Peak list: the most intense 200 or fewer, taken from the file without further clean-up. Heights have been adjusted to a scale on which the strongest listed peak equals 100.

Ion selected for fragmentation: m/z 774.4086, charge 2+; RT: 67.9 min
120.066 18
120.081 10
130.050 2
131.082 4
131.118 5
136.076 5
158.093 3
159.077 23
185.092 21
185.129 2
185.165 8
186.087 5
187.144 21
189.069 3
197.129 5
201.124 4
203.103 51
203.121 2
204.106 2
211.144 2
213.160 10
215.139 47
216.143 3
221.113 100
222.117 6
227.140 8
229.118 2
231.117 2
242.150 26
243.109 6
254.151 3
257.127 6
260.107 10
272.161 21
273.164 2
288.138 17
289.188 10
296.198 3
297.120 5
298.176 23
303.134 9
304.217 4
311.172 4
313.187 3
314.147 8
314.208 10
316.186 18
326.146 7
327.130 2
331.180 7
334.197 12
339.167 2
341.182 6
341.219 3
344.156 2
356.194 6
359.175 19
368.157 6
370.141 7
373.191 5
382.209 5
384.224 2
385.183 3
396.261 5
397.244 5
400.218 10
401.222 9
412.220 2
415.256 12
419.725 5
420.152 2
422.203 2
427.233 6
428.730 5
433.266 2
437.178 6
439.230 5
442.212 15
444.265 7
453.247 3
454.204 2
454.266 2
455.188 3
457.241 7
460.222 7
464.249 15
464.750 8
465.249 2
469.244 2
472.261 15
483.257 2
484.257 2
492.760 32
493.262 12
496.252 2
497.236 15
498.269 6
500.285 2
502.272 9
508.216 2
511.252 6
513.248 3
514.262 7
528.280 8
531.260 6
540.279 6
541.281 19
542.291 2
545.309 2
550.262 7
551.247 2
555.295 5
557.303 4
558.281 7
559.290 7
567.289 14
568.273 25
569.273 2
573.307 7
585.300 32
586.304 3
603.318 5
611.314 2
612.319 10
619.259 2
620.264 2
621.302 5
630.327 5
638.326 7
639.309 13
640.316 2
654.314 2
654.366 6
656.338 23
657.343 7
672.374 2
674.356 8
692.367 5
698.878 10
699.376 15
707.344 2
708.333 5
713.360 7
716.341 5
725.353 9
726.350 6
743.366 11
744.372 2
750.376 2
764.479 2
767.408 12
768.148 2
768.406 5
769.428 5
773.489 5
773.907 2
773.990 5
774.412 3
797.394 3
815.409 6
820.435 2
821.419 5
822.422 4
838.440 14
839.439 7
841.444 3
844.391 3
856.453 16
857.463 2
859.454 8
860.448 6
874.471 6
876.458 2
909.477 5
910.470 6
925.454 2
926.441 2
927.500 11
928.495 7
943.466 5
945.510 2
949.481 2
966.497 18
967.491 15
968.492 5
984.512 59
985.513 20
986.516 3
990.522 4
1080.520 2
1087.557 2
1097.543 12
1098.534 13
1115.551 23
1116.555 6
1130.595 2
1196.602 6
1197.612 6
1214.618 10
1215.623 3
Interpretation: SALQNAASIAGMVLTT
Estimated confidence: 0.99
Could also be: none
Calculated monoisotopic mass: 1546.8025 Da; Error: +0.1 ppm; Bond coverage: 13 of 15; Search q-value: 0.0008; Precursor neutral mass: 1546.803 Da
Assigned peaks: 120.066 y1; 131.082 a2; 158.093 internal NA-CO; 159.077 b2; 185.129 internal AL; 185.165 internal VL-CO; 186.087 internal NA; 187.144 internal LT-CO; 189.069 internal GM; 197.129 internal LT-H2O; 201.124 internal SI; 203.103 y2-H2O; 203.121 internal MV-CO; 204.106 y2-H2O M+1; 213.160 internal VL; 215.139 internal LT; 216.143 internal LT M+1; 221.113 y2; 222.117 y2 M+1; 231.117 internal MV; 242.150 internal LQ; 243.109 internal QN; 254.151 b3-H2O; 257.127 internal NAA; 260.107 internal AGM; 272.161 b3; 273.164 b3 M+1; 288.138 internal GMV; 296.198 internal VLT-H2O; 313.187 internal ALQ; 314.147 internal QNA; 314.208 internal VLT; 316.186 y3-H2O; 334.197 y3; 344.156 internal NAAS; 356.194 internal LQN; 359.175 internal AGMV; 373.191 internal IAGM; 382.209 b4-H2O; 385.183 internal QNAA; 400.218 b4; 401.222 internal GMVL; 415.256 y4-H2O; 427.233 internal ALQN; 433.266 y4; 496.252 b5-H2O; 497.236 b5-NH3; 514.262 b5; 557.303 a6; 567.289 b6-H2O; 568.273 b6-NH3; 569.273 b6-NH3 M+1; 585.300 b6; 586.304 b6 M+1; 603.318 y6-H2O; 638.326 b7-H2O; 639.309 b7-NH3; 640.316 b7-NH3 M+1; 656.338 b7; 657.343 b7 M+1; 674.356 y7-H2O; 692.367 y7; 725.353 b8-H2O; 726.350 b8-H2O M+1; 743.366 b8; 744.372 b8 M+1; 774.412 precursor(2+); 838.440 b9-H2O; 839.439 b9-H2O M+1; 856.453 b9; 857.463 b9 M+1; 874.471 y9-H2O; 909.477 b10-H2O; 910.470 b10-NH3; 945.510 y10-H2O; 966.497 b11-H2O; 984.512 b11; 985.513 b11 M+1; 986.516 b11 M+2; 1087.557 a12; 1097.543 b12-H2O; 1098.534 b12-NH3; 1115.551 b12; 1116.555 b12 M+1; 1130.595 y12-H2O; 1196.602 b13-H2O; 1197.612 b13-H2O M+1; 1214.618 b13; 1215.623 b13 M+1

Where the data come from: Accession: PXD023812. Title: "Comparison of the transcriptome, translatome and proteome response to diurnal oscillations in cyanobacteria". The specimen is from Synechocystis sp. PCC 6803 substr. GT-I. Experimental condition: strain: PCC 6803 substrain GT-I; material: cells; medium: BG-11; setting: turbidostat photobioreactor, artificial day-night light regime, 7% CO2. Proteolytic enzyme: trypsin. Which instrument and fragmentation? Q Exactive HF and HCD.